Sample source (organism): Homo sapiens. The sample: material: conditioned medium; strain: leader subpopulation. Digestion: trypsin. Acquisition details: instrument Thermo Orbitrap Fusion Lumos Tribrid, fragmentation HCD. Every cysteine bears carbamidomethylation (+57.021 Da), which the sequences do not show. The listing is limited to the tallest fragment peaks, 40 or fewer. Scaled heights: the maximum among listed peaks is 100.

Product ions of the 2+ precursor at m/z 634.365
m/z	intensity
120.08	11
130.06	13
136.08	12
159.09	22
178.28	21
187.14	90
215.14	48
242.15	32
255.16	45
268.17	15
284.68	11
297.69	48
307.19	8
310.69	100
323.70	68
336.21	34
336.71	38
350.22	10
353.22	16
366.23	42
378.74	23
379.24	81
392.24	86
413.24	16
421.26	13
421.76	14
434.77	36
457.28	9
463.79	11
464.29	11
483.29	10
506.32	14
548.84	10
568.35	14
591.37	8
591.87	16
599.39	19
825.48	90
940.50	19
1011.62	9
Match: TLIDPETLLPR
Confidence in the match: 80%
Precursor neutral mass: 1266.715 Da
Marked peaks: {"y5": 599.39, "y7": 825.48, "y7²⁺": 413.24, "y8": 940.50, "b2": 215.14, "a2": 187.14}